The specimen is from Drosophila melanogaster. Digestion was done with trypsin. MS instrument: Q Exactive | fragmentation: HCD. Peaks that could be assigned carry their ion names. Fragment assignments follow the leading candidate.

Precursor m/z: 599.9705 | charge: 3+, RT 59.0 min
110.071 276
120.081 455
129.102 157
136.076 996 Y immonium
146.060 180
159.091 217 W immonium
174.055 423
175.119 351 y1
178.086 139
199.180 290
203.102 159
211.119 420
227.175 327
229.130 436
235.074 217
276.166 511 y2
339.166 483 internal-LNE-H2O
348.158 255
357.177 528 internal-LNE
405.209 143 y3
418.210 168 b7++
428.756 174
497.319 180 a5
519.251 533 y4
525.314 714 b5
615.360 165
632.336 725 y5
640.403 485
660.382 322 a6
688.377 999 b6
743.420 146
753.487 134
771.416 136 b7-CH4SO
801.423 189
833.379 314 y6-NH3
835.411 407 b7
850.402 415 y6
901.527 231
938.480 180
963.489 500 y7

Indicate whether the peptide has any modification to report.
Yes. On the peptide: oxidation on M7 and dioxidation on W9.

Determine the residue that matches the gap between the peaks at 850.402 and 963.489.
The spacing of 113.087 matches leucine or isoleucine (L/I), whose residue mass is 113.084.

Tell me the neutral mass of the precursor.
Result 1796.890 Da; calc: (m/z − 1.00728) × 3.

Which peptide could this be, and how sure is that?
RPLSAYM(ox)LW(diox)LNETR [0.90]